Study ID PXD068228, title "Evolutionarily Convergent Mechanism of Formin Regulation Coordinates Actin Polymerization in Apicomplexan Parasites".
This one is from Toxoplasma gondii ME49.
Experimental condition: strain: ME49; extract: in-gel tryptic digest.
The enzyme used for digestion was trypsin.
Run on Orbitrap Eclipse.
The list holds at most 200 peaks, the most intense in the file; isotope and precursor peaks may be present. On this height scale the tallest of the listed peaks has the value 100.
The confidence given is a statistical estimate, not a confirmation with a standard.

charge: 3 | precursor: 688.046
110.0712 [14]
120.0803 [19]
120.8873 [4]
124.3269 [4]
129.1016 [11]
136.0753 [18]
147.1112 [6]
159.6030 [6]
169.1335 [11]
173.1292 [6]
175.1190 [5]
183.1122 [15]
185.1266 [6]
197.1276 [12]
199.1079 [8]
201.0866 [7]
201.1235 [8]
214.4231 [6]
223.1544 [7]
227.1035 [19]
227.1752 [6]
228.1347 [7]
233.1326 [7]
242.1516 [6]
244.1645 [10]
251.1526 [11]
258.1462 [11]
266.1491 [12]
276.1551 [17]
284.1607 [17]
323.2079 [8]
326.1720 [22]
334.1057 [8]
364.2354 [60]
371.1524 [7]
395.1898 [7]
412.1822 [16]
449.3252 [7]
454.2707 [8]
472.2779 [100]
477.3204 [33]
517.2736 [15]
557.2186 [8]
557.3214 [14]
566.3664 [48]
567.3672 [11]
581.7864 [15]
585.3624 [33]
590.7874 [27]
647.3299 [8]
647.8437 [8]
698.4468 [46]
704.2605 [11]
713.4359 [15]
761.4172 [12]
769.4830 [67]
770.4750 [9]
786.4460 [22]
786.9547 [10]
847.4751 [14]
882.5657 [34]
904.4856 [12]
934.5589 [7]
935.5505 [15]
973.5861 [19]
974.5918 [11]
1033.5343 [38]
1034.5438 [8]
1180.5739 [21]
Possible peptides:
* LLHIPTGDGEM(ox)LAILPVEK (0.99)
Mods: oxidation on M11
Formula: C93H156N22O28S
Theoretical neutral mass: 2061.1180 Da
Cleavages seen: 13 of 18
Protein: Transmembrane protein (TGME49_267590, S8F244)
Residues: 787-805
Protein's organism: Toxoplasma gondii
Neutral mass: 2061.116 Da
Matched peaks: 147.1112 = y(1) | 276.1551 = y(2) | 472.2779 = y(4) | 585.3624 = y(5) | 698.4468 = y(6) | 769.4830 = y(7) | 882.5657 = y(8) | 227.1752 = b(2) | 364.2354 = b(3) | 477.3204 = b(4) | 847.4751 = b(8) | 904.4856 = b(9) | 1033.5343 = b(10) | 517.2736 = b(10)^2 | 1180.5739 = b(11) | 590.7874 = b(11)^2 | 647.3299 = b(12)^2 | 129.1016 = y(1)-18 | 258.1462 = y(2)-18 | 454.2707 = y(4)-18 | 581.7864 = b(11)-18^2 | 449.3252 = a(4) | 169.1335 = internal PV-28 | 197.1276 = internal PV | 199.1079 = internal PT | 223.1544 = internal LH-28 | 251.1526 = internal LH | 326.1720 = internal PVE | 334.1057 = internal GEM(ox) | 557.2186 = internal PTGDGE | 110.0712 = H immonium | 1034.5438 = b(10)+i